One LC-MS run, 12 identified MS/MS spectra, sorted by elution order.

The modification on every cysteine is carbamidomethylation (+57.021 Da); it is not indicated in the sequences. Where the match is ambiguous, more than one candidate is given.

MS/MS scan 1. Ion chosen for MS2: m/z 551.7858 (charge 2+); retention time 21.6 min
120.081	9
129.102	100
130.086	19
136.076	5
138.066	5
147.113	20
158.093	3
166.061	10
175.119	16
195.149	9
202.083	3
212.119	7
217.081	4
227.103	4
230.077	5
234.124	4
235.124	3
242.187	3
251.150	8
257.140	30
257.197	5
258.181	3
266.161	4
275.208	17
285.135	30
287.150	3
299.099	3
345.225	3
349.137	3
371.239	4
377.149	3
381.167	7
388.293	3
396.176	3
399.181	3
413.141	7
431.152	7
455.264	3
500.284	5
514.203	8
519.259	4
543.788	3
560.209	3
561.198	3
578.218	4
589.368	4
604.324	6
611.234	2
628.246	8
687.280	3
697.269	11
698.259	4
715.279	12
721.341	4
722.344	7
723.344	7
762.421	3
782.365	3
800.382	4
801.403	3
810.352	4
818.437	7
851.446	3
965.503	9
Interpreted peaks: 120.081 (imm. F), 129.102 (y1-H2O), 130.086 (y1-NH3), 147.113 (y1), 202.083 (internal NS), 230.077 (internal ND), 242.187 (internal IK), 257.140 (a2), 257.197 (y2-H2O), 258.181 (y2-NH3), 275.208 (y2), 285.135 (b2), 349.137 (b6-H2O^2), 381.167 (b3-H2O), 388.293 (y3), 399.181 (b3), 431.152 (internal NDNS), 514.203 (b4), 589.368 (y5), 628.246 (b5), 687.280 (a6), 697.269 (b6-H2O), 698.259 (b6-NH3), 715.279 (b6), 801.403 (y7-NH3), 810.352 (b7-H2O), 818.437 (y7), 965.503 (y8)
Sequences that fit:
1) HFNDNSIKK | 99%
Monoisotopic mass: 1101.5567 Da | Source protein: Capsular polysaccharide biosynthesis protein (TDE_1437, Q73MS0) | Position in protein: 146-154 | Precursor neutral mass: 1101.557 Da | Order taken from the database: none

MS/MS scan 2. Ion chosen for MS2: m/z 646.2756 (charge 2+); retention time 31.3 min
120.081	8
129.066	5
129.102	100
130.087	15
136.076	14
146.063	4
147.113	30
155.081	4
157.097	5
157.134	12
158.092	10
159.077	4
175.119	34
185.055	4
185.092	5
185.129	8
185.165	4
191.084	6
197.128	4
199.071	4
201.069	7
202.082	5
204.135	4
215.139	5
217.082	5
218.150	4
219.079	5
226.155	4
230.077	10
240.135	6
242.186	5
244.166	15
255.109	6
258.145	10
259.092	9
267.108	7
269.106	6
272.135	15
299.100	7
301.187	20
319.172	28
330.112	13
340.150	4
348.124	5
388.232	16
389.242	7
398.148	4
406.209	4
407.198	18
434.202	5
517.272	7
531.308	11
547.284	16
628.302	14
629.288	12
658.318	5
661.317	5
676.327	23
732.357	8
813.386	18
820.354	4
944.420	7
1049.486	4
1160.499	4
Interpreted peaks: 158.092 (y1-NH3), 175.119 (y1), 191.084 (a2), 201.069 (b2-H2O), 219.079 (b2), 319.172 (y3), 330.112 (b3-H2O), 348.124 (b3), 398.148 (internal EMH), 407.198 (y7^2), 434.202 (y4), 547.284 (y5), 658.318 (y6-H2O), 676.327 (y6), 813.386 (y7), 944.420 (y8), 1160.499 (y10)
Sequences that fit:
1) MSEMHELDSGR | 99%
Monoisotopic mass: 1290.5333 Da | Source protein: RNA-binding protein KhpB N-terminal domain-containing protein (TDE_2682, Q73J93) | Position in protein: 11-21 | Precursor neutral mass: 1290.537 Da | Order taken from the database: S9-G10

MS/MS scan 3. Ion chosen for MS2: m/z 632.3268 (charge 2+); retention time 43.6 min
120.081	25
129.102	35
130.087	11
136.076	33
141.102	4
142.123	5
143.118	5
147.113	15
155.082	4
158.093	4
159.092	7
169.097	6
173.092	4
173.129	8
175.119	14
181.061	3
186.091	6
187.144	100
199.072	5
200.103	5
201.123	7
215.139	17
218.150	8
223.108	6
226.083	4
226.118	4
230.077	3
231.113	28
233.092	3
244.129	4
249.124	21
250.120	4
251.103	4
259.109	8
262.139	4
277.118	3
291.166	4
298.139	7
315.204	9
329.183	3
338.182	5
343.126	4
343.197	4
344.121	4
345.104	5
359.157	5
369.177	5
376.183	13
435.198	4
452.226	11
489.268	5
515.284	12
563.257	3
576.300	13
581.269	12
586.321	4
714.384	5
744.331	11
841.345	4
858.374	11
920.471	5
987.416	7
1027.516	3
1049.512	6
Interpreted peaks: 129.102 (y1-H2O), 130.087 (y1-NH3), 147.113 (y1), 187.144 (a2), 215.139 (b2), 244.129 (y2-H2O), 262.139 (y2), 359.157 (y3-NH3), 376.183 (y3), 452.226 (y9-NH3^2), 489.268 (y4), 576.300 (y5), 920.471 (y9), 1049.512 (y10)
Sequences that fit:
1) TIESGSISINDK | 99%
Monoisotopic mass: 1262.6354 Da | Source protein: Galactose/methyl galactoside import ATP-binding protein MglA (mglA, Q73KK2) | Position in protein: 306-317 | Precursor neutral mass: 1262.639 Da | Order taken from the database: T1-I2, S4-I7
Probably co-isolated: TLQAIVDKGGAQGAAPAEAK, 3+, precursor 632.68. Ions: 218.150 (y2), 343.197 (b3), 515.284 (y5), 586.321 (y6), 714.384 (y8), 1027.516 (y12)

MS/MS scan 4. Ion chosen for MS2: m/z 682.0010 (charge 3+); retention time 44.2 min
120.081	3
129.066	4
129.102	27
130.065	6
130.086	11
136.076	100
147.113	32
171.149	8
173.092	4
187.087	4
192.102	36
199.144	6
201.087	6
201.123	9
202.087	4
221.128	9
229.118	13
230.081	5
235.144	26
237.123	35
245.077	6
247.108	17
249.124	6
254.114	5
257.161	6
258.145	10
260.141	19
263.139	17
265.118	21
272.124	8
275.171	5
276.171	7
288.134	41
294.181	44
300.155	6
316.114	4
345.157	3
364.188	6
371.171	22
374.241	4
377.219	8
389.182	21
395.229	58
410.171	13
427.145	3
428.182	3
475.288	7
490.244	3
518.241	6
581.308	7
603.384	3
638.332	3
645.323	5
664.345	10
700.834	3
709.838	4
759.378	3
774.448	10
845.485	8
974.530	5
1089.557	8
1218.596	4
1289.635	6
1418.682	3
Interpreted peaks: 129.102 (y1-H2O), 130.086 (y1-NH3), 136.076 (imm. Y), 147.113 (y1), 237.123 (a2), 247.108 (b2-H2O), 257.161 (y2-H2O), 258.145 (y2-NH3), 265.118 (b2), 275.171 (y2), 300.155 (internal VEA), 316.114 (internal AED), 364.188 (internal TYV), 374.241 (y3), 410.171 (b3-H2O), 428.182 (b3), 475.288 (y4), 603.384 (y5), 645.323 (y12^2), 700.834 (y13-H2O^2), 709.838 (y13^2), 759.378 (y14^2), 774.448 (y7), 845.485 (y8), 974.530 (y9), 1089.557 (y10), 1218.596 (y11), 1289.635 (y12), 1418.682 (y13)
Sequences that fit:
1) YTYVVEAEDEAGNKTVQK | 99%
Monoisotopic mass: 2042.9797 Da | Source protein: OmpA family protein (TDE_2028, Q73L37) | Position in protein: 961-978 | Precursor neutral mass: 2042.981 Da | Order taken from the database: Y1-T2, G12-N13

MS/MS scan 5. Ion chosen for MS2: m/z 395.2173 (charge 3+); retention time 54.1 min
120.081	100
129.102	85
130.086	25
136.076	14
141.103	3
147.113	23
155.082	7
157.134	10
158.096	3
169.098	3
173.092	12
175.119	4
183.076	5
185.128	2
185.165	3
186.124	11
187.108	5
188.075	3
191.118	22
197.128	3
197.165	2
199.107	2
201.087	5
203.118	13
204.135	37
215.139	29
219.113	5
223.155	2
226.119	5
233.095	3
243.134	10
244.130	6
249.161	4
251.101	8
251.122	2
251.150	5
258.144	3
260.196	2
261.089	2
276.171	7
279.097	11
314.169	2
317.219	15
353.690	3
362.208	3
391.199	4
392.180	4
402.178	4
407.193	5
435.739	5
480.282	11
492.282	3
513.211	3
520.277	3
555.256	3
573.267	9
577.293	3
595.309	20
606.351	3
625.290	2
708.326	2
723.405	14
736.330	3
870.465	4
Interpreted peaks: 120.081 (imm. F), 129.102 (y1-H2O), 130.086 (y1-NH3), 136.076 (imm. Y), 147.113 (y1), 173.092 (internal EA-CO), 183.076 (internal EA-H2O), 186.124 (y2-H2O), 187.108 (y2-NH3), 191.118 (internal AF-CO), 201.087 (internal EA), 204.135 (y2), 215.139 (a2), 219.113 (internal AF), 243.134 (b2), 244.130 (internal KD), 251.101 (internal DY-CO), 276.171 (internal FK), 279.097 (internal DY), 314.169 (b3), 317.219 (y3), 353.690 (y6-NH3^2), 362.208 (y6^2), 391.199 (internal FKD), 392.180 (internal DYL), 407.193 (internal KDY), 435.739 (y7^2), 480.282 (y4), 520.277 (internal KDYL), 577.293 (y5-H2O), 595.309 (y5), 723.405 (y6), 870.465 (y7)
Sequences that fit:
1) LEAFKDYLGK | 99%
Monoisotopic mass: 1182.6285 Da | Source protein: Peptide ABC transporter, peptide-binding protein OppA (oppA, Q73NT1) | Position in protein: 221-230 | Precursor neutral mass: 1182.630 Da | Order taken from the database: L1-E2

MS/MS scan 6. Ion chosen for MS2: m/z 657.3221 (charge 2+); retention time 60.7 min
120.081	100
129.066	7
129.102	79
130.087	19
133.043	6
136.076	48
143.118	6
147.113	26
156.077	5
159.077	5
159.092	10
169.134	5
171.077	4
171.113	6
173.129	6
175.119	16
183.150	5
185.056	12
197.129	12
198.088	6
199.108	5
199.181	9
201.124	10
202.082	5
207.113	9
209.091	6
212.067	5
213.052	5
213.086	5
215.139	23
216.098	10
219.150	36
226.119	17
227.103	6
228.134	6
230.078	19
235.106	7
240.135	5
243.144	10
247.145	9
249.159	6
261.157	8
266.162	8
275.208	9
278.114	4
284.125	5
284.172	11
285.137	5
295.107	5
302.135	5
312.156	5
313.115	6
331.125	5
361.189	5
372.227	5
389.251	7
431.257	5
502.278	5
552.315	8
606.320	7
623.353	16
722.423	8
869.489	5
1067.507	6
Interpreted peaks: 120.081 (imm. F), 129.102 (y1-H2O), 130.087 (y1-NH3), 136.076 (imm. Y), 147.113 (y1), 219.150 (a2), 247.145 (b2), 266.162 (y2-H2O), 284.172 (y2), 502.278 (y4), 1067.507 (y9)
Sequences that fit:
1) FVGDMYVAFHK | 90%
Monoisotopic mass: 1312.6274 Da | Source protein: Arginine--tRNA ligase (argS, Q73P28) | Position in protein: 202-212 | Precursor neutral mass: 1312.630 Da | Order taken from the database: F1-V2, G3-V7, A8-F9

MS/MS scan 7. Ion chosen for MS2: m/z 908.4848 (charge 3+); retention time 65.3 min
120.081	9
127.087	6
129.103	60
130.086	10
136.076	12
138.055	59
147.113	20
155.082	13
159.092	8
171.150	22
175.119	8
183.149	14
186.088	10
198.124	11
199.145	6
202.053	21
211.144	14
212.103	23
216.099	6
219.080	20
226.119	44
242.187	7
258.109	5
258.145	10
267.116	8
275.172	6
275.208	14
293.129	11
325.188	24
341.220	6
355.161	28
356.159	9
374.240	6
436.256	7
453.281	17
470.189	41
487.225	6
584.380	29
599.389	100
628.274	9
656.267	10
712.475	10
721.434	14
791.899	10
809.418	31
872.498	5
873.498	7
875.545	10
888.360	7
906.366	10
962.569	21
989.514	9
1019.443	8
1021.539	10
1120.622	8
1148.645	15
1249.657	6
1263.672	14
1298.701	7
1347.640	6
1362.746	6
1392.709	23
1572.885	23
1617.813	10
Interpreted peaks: 120.081 (imm. F), 129.103 (y1-H2O), 130.086 (y1-NH3), 147.113 (y1), 155.082 (b2-CH4SO), 212.103 (b3-CH4SO), 219.080 (b2), 258.145 (y2-NH3), 275.172 (y2), 374.240 (y3), 584.380 (y5), 721.434 (y6), 906.366 (b9-H2O), 1021.539 (y9), 1120.622 (y10), 1249.657 (y11), 1362.746 (y12), 1572.885 (y14)
Sequences that fit:
1) AM[Oxidation]GQFNTSAVKPILEVNADHPLVQK | 90%
Monoisotopic mass: 2722.4112 Da | Source protein: Chaperone protein HtpG (htpG, P61188) | Position in protein: 569-593 | Precursor neutral mass: 2722.433 Da | Order taken from the database: A1-M2, G3-K11, P12-I13, N17-D19, P21-L22

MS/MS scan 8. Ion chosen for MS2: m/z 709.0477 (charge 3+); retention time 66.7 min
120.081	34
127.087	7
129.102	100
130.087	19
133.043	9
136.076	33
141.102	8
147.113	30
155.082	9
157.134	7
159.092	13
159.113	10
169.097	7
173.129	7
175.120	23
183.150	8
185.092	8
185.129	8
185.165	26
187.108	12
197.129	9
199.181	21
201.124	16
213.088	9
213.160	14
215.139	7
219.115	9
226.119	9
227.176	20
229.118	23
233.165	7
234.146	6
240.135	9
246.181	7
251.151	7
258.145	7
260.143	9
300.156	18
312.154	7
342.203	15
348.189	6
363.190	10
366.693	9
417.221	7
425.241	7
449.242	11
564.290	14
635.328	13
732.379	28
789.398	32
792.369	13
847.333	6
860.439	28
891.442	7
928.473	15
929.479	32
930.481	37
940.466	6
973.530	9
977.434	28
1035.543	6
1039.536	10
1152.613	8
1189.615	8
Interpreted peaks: 120.081 (imm. F), 175.120 (y1), 185.165 (a2), 213.160 (b2), 226.119 (internal AGP), 312.154 (internal PDV), 342.203 (b3), 366.693 (y7^2), 417.221 (y4), 425.241 (internal PDVL), 564.290 (y5), 635.328 (y6), 732.379 (y7), 789.398 (y8), 860.439 (y9), 940.466 (b8), 973.530 (y10), 1039.536 (b9), 1152.613 (b10)
Sequences that fit:
1) IVEEEKPDVLIAGPAFNAGR | 99%
Monoisotopic mass: 2124.1215 Da | Source protein: Glycine reductase complex selenoprotein GrdB1 (grdB-1, Q73RL0) | Position in protein: 76-95 | Precursor neutral mass: 2124.121 Da | Order taken from the database: I1-V2, E4-D8, N17-G19

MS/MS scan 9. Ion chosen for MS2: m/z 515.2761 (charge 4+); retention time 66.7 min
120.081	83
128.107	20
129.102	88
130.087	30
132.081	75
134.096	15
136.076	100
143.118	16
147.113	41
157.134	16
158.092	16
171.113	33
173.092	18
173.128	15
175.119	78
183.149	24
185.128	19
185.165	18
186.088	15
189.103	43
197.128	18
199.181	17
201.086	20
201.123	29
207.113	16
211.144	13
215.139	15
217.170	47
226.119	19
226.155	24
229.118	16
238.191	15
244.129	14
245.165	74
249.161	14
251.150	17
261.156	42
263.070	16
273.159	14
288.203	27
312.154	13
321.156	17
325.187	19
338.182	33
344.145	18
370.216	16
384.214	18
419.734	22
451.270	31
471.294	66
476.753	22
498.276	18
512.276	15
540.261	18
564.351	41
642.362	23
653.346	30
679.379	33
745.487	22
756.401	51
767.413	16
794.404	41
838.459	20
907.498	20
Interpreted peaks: 136.076 (imm. Y), 158.092 (y1-NH3), 175.119 (y1), 226.155 (b2), 321.156 (y2-NH3), 338.182 (y2), 344.145 (internal LDD), 384.214 (b7^2), 419.734 (b8^2), 451.270 (y3), 476.753 (b9^2), 512.276 (b10^2), 564.351 (y4), 679.379 (y5), 767.413 (b7), 794.404 (y6), 838.459 (b8), 907.498 (y7)
Sequences that fit:
1) KPHLAGYANAQLDDLLYR | 99%
Monoisotopic mass: 2057.0694 Da | Source protein: Peptide ABC transporter, periplasmic peptide-binding protein, putative (TDE_2629, Q73JE6) | Position in protein: 433-450 | Precursor neutral mass: 2057.075 Da | Order taken from the database: K1-P2, H3-Y7

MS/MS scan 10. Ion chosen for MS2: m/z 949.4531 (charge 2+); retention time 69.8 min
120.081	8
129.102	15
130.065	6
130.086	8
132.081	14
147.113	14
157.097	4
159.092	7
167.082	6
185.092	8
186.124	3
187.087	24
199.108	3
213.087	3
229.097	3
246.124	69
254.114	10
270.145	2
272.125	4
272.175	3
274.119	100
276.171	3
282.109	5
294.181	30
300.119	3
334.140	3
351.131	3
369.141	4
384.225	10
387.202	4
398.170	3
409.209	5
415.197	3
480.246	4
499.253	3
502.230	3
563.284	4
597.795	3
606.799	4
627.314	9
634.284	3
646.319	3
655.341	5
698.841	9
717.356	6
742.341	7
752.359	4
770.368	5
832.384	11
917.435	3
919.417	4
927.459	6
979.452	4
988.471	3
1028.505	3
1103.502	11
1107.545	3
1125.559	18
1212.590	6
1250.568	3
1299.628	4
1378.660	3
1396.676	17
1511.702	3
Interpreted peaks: 120.081 (imm. F), 129.102 (y1-H2O), 130.086 (y1-NH3), 147.113 (y1), 157.097 (internal PS-CO), 159.092 (imm. W), 167.082 (internal PS-H2O), 185.092 (internal PS), 186.124 (internal GK), 199.108 (internal PT), 213.087 (internal DP), 246.124 (a2), 254.114 (internal PSS-H2O), 272.125 (internal PSS), 274.119 (b2), 276.171 (y2-H2O), 282.109 (internal DPS-H2O), 294.181 (y2), 300.119 (internal DPS), 334.140 (internal DFA), 384.225 (internal PTGK), 387.202 (b3), 409.209 (y3), 415.197 (internal WID), 480.246 (y4), 499.253 (internal PTGKD), 502.230 (b4), 563.284 (y10^2), 597.795 (y11-H2O^2), 606.799 (y11^2), 627.314 (y5), 646.319 (internal PTGKDF), 698.841 (y13^2), 742.341 (y6), 927.459 (y8), 1028.505 (y9), 1107.545 (y10-H2O), 1125.559 (y10), 1212.590 (y11), 1299.628 (y12), 1378.660 (y13-H2O), 1396.676 (y13), 1511.702 (y14)
Sequences that fit:
1) SWIDPSSPTGKDFADFK | 99%
Monoisotopic mass: 1896.8894 Da | Source protein: Oligopeptidase F (pepF, Q73JD6) | Position in protein: 148-164 | Precursor neutral mass: 1896.892 Da | Order taken from the database: S1-W2, G10-K11

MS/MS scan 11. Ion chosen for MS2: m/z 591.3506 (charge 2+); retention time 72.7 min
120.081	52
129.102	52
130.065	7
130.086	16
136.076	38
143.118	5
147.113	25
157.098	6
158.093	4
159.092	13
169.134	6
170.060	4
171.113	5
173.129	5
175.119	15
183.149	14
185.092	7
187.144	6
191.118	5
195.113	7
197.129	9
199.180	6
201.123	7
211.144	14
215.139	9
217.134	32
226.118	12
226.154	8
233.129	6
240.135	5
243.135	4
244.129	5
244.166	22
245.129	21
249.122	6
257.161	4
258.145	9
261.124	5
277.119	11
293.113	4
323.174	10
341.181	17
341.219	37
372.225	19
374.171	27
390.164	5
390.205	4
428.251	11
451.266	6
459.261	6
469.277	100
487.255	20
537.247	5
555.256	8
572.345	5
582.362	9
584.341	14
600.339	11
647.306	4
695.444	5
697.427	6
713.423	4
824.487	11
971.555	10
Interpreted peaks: 120.081 (imm. F), 129.102 (y1-H2O), 130.086 (y1-NH3), 147.113 (y1), 183.149 (a2), 211.144 (b2), 257.161 (y2-H2O), 258.145 (y2-NH3), 323.174 (internal PPQ), 372.225 (y3), 374.171 (internal PFE), 390.205 (internal FEI), 451.266 (y4-H2O), 459.261 (a4), 469.277 (y4), 487.255 (b4), 572.345 (a5), 582.362 (y5), 600.339 (b5), 695.444 (y6), 713.423 (b6), 824.487 (y7), 971.555 (y8)
Sequences that fit:
1) IPFEILPPQK | 99%
Monoisotopic mass: 1180.6856 Da | Source protein: DNA-damage-inducible protein J (TDE_0302, Q73QZ1) | Position in protein: 46-55 | Precursor neutral mass: 1180.687 Da | Order taken from the database: I1-P2, P8-Q9

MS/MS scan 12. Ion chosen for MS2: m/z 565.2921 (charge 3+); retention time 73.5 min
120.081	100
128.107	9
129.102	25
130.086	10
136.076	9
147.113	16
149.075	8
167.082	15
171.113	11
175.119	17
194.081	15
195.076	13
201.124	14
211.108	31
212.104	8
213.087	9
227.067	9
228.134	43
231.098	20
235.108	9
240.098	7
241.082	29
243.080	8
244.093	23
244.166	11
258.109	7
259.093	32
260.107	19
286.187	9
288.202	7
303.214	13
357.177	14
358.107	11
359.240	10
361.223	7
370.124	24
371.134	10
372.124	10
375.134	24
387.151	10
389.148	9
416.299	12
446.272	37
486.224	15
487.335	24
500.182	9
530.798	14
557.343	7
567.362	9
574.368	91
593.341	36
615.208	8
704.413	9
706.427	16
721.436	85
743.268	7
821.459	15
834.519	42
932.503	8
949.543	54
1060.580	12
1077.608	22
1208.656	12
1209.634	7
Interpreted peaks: 120.081 (imm. F), 129.102 (y1-H2O), 130.086 (y1-NH3), 147.113 (y1), 211.108 (b2-NH3), 228.134 (b2), 231.098 (internal EE-CO), 235.108 (internal FS), 240.098 (internal QE-H2O), 241.082 (internal EE-H2O), 244.093 (internal QD), 258.109 (internal QE), 259.093 (internal EE), 260.107 (internal MQ), 286.187 (y2-NH3), 303.214 (y2), 357.177 (b3), 361.223 (y6^2), 375.134 (internal MQD), 387.151 (internal QEE), 389.148 (internal EMQ), 416.299 (y3), 486.224 (b4), 487.335 (y4), 530.798 (y9-NH3^2), 557.343 (y5-NH3), 574.368 (y5), 704.413 (y6-NH3), 721.436 (y6), 834.519 (y7), 949.543 (y8), 1060.580 (y9-NH3), 1077.608 (y9), 1208.656 (y10)
Sequences that fit:
1) VQEEMQDLFSALRK | 99%
Monoisotopic mass: 1692.8505 Da | Source protein: phosphoserine phosphatase (TDE_1977, Q73L88) | Position in protein: 220-233 | Precursor neutral mass: 1692.854 Da | Order taken from the database: V1-Q2

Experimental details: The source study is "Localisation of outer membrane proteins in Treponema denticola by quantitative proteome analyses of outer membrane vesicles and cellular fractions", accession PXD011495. Species sampled: Treponema denticola ATCC 35405. Conditions of this sample: strain: ATCC 35405. The protein sample was treated with trypsin for digestion. The measurements used Q Exactive as the mass spectrometer and HCD for fragmentation.